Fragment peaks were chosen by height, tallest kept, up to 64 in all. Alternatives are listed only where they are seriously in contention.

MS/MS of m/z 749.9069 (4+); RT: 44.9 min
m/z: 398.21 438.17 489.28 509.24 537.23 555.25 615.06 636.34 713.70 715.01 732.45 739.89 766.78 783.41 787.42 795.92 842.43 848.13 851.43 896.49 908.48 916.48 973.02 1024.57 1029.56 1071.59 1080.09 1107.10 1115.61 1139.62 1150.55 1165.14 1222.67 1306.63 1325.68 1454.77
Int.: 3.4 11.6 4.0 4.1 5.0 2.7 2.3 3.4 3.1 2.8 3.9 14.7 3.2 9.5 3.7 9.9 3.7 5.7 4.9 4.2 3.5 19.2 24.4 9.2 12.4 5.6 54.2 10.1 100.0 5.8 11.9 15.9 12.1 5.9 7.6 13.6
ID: VIEGGPDVATILLQHQWDKIFFTGSPK
Reliability: almost certain
Modified residues: none; Calculated monoisotopic mass: 2995.5807 Da; Precursor error: +5.9 ppm; Backbone bonds with an ion: 15 of 26; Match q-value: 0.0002; Neutral mass: 2995.598 Da
Peak labels: 489.28 y5, 636.34 y6, 783.41 y7, 795.92 y13^2, 851.43 y14-NH3^2, 896.49 y8, 916.48 y15^2, 973.02 y16^2, 1024.57 y9, 1029.56 y17^2, 1071.59 y18-NH3^2, 1080.09 y18^2, 1107.10 y19-NH3^2, 1115.61 y19^2, 1139.62 y10, 1165.14 y20^2, 1222.67 y21^2, 1325.68 y11

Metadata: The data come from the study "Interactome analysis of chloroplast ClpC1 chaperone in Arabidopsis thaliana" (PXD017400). Species sampled: Arabidopsis thaliana. Recorded for this sample: material: rosette leaf, StrepTactin affinity eluate. Digestion protease: trypsin. Instrument = Q Exactive.